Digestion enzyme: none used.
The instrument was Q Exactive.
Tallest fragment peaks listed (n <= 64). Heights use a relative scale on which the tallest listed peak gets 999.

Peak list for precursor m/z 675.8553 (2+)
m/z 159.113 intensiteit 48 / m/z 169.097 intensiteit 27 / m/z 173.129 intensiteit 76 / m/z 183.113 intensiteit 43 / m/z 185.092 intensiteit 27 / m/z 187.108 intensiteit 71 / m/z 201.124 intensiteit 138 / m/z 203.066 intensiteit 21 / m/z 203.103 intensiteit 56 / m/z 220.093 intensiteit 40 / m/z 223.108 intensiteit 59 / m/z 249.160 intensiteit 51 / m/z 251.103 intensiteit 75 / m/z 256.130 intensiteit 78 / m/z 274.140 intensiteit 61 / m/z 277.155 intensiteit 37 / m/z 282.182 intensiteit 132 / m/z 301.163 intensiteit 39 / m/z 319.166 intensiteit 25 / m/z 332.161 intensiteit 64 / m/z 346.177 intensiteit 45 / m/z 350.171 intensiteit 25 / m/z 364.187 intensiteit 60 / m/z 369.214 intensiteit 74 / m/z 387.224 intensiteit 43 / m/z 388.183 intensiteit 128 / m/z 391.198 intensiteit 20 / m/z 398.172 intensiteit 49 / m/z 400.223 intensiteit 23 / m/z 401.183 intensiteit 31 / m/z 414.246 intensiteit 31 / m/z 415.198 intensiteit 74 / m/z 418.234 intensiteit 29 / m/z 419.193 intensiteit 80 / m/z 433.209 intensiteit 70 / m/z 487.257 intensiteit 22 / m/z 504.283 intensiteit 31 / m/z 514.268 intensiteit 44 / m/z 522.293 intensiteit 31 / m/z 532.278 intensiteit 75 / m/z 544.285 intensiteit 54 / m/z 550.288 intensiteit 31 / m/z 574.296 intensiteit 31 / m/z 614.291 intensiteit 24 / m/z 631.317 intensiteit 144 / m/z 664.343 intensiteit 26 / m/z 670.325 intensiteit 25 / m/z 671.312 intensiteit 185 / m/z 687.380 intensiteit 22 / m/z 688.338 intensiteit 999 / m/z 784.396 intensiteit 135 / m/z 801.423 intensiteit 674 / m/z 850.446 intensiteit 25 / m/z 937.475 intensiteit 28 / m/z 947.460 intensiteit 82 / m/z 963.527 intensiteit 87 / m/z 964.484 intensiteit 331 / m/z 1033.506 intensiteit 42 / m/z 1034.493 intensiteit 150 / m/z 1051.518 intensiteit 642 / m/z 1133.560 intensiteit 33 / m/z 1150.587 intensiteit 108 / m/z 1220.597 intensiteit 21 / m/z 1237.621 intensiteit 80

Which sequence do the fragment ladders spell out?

The neutral mass calculated from the precursor m/z 675.8553 and charge 2+ is 1349.696 Da.

y-ion ladder, read starting at the C-terminus, from H2O plus a proton (19.018):
y2 220.093: +201.075 = tentatively N + S, order unknown
y4 388.183: +168.090 = tentatively A + P, order unknown
y5 544.285: +156.102 = R
y6 631.317: +87.032 = S
y7 688.338: +57.021 = G
y8 801.423: +113.085 = L/I
y9 964.484: +163.061 = Y
y10 1051.518: +87.034 = S
y11 1150.587: +99.069 = V
y12 1237.621: +87.034 = S
From the last y ion to the whole peptide (MH+): 113.08 = L/I

Here is the b series, read from the N-terminus and starting from a proton (1.007):
b2 201.124: +200.117 = tentatively L/I + S, or T + V, order unknown
b4 387.224: +186.100 = tentatively S + V, order unknown
b5 550.288: +163.064 = Y
b(n) 963.527: +413.239 = a stretch that the mass alone does not identify

Result: LSVSYLGSR[168.090 Da][201.075 Da], incomplete where a mass is shown. L stands for leucine or isoleucine, which have the same mass.

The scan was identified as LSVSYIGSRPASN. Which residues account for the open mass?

- PA: calculated 168.090, observed 168.090
- SN: calculated 201.075, observed 201.075
The peptide's calculated mass is 1349.694 Da.

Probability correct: 99%
Assignments: 220.093 = y2; 388.183 = y4; 544.285 = y5; 631.317 = y6; 688.338 = y7; 801.423 = y8; 964.484 = y9; 1051.518 = y10; 1150.587 = y11; 1237.621 = y12; 201.124 = b2; 387.224 = b4; 550.288 = b5; 963.527 = b9; 203.066 = y2-NH3; 614.291 = y6-NH3; 670.325 = y7-H2O; 671.312 = y7-NH3; 784.396 = y8-NH3; 947.460 = y9-NH3; 1033.506 = y10-H2O; 1034.493 = y10-NH3; 1133.560 = y11-NH3; 1220.597 = y12-NH3; 183.113 = b2-H2O; 282.182 = b3-H2O; 369.214 = b4-H2O; 532.278 = b5-H2O; 173.129 = a2; 522.293 = a5; 159.113 = SV-CO internal; 169.097 = PA internal; 187.108 = SV internal; 223.108 = SY-CO internal; 249.160 = YI-CO internal; 251.103 = SY internal; 256.130 = PAS internal; 274.140 = SVS internal; 277.155 = YI internal; 301.163 = GSR internal; 332.161 = VSY-H2O internal; 346.177 = SYI-H2O internal; 350.171 = VSY internal; 364.187 = SYI internal; 414.246 = IGSR internal